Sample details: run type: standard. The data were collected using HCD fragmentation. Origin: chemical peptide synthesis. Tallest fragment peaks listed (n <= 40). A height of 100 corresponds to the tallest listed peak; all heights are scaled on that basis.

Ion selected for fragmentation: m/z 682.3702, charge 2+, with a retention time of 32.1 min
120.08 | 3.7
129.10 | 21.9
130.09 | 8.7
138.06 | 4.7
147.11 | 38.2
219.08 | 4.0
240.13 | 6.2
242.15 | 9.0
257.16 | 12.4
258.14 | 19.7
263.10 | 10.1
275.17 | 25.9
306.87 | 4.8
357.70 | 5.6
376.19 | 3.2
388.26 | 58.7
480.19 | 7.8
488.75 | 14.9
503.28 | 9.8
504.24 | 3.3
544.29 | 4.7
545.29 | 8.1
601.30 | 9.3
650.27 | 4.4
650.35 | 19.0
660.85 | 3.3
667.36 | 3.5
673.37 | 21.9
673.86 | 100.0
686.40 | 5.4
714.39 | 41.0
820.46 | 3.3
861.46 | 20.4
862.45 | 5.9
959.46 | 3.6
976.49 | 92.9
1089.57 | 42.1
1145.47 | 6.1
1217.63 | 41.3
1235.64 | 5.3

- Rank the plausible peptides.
  RVSSNGIFDLQK - 0.99

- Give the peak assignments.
  m/z 147.11: y1 +K
m/z 275.17: y2 +Q
m/z 388.26: y3 +L
m/z 503.28: y4 +D
m/z 650.35: y5 +F
m/z 820.46: y7 +GI
m/z 544.29: b5
m/z 601.30: b6 +G
m/z 714.39: b7 +I
m/z 357.70: b7(2+)
m/z 861.46: b8 +F
m/z 976.49: b9 +D
m/z 488.75: b9(2+)
m/z 1089.57: b10 +L
m/z 545.29: b10(2+)
m/z 1217.63: b11 +Q
m/z 129.10: y1-18
m/z 130.09: y1-17
m/z 257.16: y2-18
m/z 258.14: y2-17
m/z 959.46: b9-17
m/z 686.40: a7
m/z 673.37: p-18(2+)
m/z 673.86: p-17(2+)
m/z 242.15: internal LQ
m/z 263.10: internal FD
m/z 376.19: internal IFD
m/z 504.24: internal FDLQ
m/z 120.08: F immonium

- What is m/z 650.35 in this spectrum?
  Ion: y5. m/z: 650.35. Corresponds to the last 5 residues (FDLQK), charge 1+.

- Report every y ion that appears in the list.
  y1, y2, y3, y4, y5 and y7.

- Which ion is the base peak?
  m/z 673.86 is labelled p-17(2+), which refers to the whole peptide after loss of ammonia.